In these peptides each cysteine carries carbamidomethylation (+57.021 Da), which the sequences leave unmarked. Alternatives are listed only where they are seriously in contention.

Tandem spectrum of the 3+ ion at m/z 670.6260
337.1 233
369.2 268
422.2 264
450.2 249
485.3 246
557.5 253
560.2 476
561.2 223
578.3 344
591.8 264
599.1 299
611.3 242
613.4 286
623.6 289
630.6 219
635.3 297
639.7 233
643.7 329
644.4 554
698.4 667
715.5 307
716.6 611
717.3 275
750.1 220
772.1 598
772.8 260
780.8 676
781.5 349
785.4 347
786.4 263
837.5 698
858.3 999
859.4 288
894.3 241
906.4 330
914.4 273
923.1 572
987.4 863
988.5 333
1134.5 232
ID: [Formyl]-HGNIQVSCVECSNQHGR
P(correct): 0.85
Formula: C78H124N30O29S2 | Theoretical neutral mass: 2008.8592 Da | Error: -1.5 ppm | Share of listed intensity explained: 61% | Cleavages seen: 11 of 16 | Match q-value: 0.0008 | Order not fixed by the main ion series: V6-S7, C8-V9, N13-Q14, H15-R17
Peak labels:
337.1 → b3
369.2 → y3
422.2 → a4
450.2 → b4
485.3 → y8-H2O++
560.2 → b5-H2O
578.3 → b5
611.3 → y5
623.6 → y10++
698.4 → y6
716.6 → y12++
780.8 → y13++
837.5 → y14++
858.3 → y7
859.4 → y7 M+1
894.3 → y15++
914.4 → y16-NH3++ or y16-H2O++
923.1 → y16++
987.4 → y8
988.5 → y8 M+1
1134.5 → b10-H2O

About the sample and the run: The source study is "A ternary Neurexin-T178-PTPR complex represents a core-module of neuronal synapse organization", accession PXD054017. The study covers Mus musculus and Rattus norvegicus. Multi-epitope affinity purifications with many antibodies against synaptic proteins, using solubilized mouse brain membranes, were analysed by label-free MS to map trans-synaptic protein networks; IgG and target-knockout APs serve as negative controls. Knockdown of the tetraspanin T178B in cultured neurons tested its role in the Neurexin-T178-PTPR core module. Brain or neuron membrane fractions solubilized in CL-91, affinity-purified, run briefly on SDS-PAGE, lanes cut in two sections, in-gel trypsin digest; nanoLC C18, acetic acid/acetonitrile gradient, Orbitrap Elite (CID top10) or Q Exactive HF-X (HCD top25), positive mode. Experimental condition: material: brain membrane fraction; treatment: affinity purification with anti-GBRG2; method: Orbitrap Elite, CID top10. Digestion enzyme: trypsin. Fragment m/z values are accurate only to about 0.5.